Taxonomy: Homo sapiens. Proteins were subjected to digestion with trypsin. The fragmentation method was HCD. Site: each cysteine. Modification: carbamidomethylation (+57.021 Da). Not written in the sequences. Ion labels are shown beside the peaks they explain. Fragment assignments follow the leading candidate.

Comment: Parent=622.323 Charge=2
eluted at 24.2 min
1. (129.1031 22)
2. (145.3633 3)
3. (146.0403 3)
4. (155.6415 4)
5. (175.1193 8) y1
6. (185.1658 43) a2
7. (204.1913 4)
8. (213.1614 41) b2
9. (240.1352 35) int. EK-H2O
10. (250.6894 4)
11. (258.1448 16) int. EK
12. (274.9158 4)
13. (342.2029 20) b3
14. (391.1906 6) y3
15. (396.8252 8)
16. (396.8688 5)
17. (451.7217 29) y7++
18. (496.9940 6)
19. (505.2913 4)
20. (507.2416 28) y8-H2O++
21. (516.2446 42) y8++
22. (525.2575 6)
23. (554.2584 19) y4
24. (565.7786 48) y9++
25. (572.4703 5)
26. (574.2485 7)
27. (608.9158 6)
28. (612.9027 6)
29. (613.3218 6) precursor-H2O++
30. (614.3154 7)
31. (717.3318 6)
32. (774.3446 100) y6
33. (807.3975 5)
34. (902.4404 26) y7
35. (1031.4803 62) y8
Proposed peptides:
#1 IVEKGYYSER	99%
Modifications: none; Molecular formula: C56H86N14O18; Theoretical neutral mass: 1242.6245 Da; Bonds covered: 7 of 9; Protein: Calcium/calmodulin-dependent protein kinase type IV (CAMK4, Q16566); Location: 130-139; Species: Homo sapiens; Residues whose order the peaks leave open: G5-Y6, S8-E9